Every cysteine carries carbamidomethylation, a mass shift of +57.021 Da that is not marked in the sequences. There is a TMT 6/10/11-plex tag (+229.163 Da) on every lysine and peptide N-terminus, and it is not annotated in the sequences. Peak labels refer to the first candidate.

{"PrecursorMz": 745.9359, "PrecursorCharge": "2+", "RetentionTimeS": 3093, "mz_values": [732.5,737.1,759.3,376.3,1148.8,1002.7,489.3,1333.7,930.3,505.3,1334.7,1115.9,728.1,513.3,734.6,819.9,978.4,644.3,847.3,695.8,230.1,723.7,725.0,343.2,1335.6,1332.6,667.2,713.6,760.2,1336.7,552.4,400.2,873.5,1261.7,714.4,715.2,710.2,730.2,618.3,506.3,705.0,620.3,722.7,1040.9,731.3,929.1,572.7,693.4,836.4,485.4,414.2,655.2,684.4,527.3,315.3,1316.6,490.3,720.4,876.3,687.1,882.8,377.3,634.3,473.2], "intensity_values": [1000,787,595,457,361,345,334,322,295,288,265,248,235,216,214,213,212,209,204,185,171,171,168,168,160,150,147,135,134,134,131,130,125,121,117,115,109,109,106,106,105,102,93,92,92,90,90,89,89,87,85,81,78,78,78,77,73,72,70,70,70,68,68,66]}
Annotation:
732.5 y4
737.1 parent-H2O 2+
759.3 b5
376.3 y1
1148.8 y8
1002.7 b7
489.3 y2
513.3 b3
978.4 y6
644.3 b4
847.3 y5
343.2 b1
760.2 b5 isotope
400.2 b2
873.5 b6
618.3 y3
485.4 a3
315.3 a1
490.3 y2 isotope
377.3 y1 isotope
Assignment: LGLMDNEIK (confidence 0.99)
Modified residues: only the fixed ones; Calculated monoisotopic mass: 1489.8580 Da; Matched intensity: 49%; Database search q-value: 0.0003; Organism: Homo sapiens; Measured neutral mass: 1489.857 Da

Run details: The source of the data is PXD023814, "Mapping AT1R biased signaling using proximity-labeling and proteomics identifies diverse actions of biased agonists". The sample analysed here came from Homo sapiens. Recorded for this sample: material: cells (streptavidin-enriched proximity-labeled proteins); genotype: doxycycline-inducible AT1R-APEX overexpression; extract: biotin-streptavidin enrichment; method: TMT multiplexed labeling, Orbitrap. Proteins were digested with trypsin. The technique used to fragment the peptides was CID. MS2 resolution: low (0.5 m/z tolerance).